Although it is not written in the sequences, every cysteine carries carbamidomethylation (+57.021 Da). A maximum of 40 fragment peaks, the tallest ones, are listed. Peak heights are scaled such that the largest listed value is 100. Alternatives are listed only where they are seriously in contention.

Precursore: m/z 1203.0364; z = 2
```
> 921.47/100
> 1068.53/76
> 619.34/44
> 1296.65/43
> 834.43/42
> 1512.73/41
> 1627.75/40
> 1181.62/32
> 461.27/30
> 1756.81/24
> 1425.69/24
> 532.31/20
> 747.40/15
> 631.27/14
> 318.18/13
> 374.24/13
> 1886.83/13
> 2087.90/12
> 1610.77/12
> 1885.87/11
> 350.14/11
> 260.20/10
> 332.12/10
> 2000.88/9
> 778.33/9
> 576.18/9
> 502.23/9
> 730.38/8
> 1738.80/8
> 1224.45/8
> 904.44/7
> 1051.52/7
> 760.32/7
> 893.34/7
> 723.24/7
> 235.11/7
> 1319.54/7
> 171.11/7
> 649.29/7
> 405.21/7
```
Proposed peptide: GLFSDEEDSEDLFSSQSASNLK - 0.99
Chemical formula: C101H153N25O43
Calculated monoisotopic mass: 2404.0554 Da
Matched intensity: 88%
Bond coverage: 18 of 21
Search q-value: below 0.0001
Protein match: WASH complex subunit 2C (WASHC2C, Q9Y4E1)
Residues: 536-557
Organism: Homo sapiens
Order not fixed by the main ion series: G1-L2, D5-E6, L21-K22
Interpreted peaks:
ion	m/z
y2	260.20
y3	374.24
y4	461.27
y5	532.31
y6	619.34
y7	747.40
y8	834.43
y9	921.47
y10	1068.53
y11	1181.62
y12	1296.65
y13	1425.69
y14	1512.73
y15	1627.75
y16	1756.81
y18	2000.88
y19	2087.90
b2	171.11
b3	318.18
b4	405.21
b6	649.29
b7	778.33
b11	1224.45
y7-NH3	730.38
y9-NH3	904.44
b5-H2O	502.23
b6-H2O	631.27
b7-H2O	760.32
FS internal	235.11
FSD internal	350.14

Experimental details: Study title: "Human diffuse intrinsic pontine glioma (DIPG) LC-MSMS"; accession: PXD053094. The sample material stems from Homo sapiens. The sample: material: anti-Flag immunoprecipitate from whole-cell lysate; extract: Flag affinity pull-down, SDS-PAGE gel bands. Protein digestion was performed with trypsin. For these measurements the instrument was Q Exactive HF and fragmentation was done by HCD.